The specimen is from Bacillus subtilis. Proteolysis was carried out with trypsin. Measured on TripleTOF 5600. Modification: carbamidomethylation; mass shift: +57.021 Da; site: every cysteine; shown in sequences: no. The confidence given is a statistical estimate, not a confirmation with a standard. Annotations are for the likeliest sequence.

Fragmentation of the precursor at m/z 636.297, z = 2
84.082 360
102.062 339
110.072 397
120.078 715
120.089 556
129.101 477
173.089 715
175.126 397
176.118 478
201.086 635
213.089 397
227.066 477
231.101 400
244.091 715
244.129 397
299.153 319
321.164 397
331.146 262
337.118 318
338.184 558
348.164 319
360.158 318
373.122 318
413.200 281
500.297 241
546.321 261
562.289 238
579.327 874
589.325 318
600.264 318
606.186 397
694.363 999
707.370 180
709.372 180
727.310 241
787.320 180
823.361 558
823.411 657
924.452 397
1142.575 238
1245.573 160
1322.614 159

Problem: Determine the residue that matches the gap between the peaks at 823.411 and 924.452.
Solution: gap=101.041; residue=threonine (T); residue mass=101.048

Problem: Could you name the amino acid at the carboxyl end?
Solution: R = arginine.

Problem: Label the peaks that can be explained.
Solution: 338.18 y2, 579.33 y4, 694.36 y5, 823.41 y6, 924.45 y7, 1142.58 y9, 201.09 b2, 348.16 b3, 321.16 y2-NH3, 562.29 y4-NH3, 173.09 a2, 120.08 immonium F

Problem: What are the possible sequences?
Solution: EAFTEDQIYR
ID confidence: secure, 99%

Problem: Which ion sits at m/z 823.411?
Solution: The signal at m/z 823.411 is annotated y6: the last 6 residues (EDQIYR), charge 1+.

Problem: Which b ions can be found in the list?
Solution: b2 and b3.

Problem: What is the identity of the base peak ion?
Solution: Ion: y5. m/z: 694.363. Corresponds to the last 5 residues (DQIYR), charge 1+.